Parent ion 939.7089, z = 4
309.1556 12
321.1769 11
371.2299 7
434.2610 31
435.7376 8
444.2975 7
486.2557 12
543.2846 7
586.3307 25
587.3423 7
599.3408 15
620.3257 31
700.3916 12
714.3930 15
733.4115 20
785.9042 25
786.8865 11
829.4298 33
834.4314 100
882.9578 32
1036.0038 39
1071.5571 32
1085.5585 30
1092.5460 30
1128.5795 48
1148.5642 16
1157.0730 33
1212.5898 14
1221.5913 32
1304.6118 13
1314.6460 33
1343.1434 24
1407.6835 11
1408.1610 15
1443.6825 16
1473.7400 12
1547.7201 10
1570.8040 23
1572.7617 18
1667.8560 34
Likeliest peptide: KIEDLTELEGWEELEDNEKEQISQHIADLSSK - high, 99%
Chemical formula: C161H255N41O62 | Calculated monoisotopic mass: 3754.8061 Da | Precursor error: +0.1 ppm | Matched intensity: 61% | Backbone bonds with an ion: 17 of 31 | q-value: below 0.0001 | Protein's organism: Mus musculus | Observed mass: 3754.806 Da
Ions assigned: 1128.58 [b10], 1036.00 [y18^2+], 829.43 [b7], 1314.65 [b11], 1157.07 [y20^2+], 1221.59 [y21^2+], 1071.56 [b9], 434.26 [y4], 620.33 [y6], 1092.55 [y19^2+], 1085.56 [y10], 1343.14 [y23^2+], 733.41 [y7], 1572.76 [b13], 1148.56 [y20-NH3^2+], 599.34 [b5], 1212.59 [y21-H2O^2+], 486.26 [b4], 700.39 [b6], 321.18 [y3], 786.89 [b13^2+], 435.74 [y8^2+], 371.23 [b3], 543.28 [y10^2+]

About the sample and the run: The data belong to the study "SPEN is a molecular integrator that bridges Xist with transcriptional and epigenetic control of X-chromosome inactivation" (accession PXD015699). Sample from Mus musculus. Sample conditions: material: nuclear extract; extract: GFP-trap immunoprecipitate. The proteins had been digested by trypsin. The peptide ions were fragmented by HCD; the mass spectrometer was Q Exactive HF-X.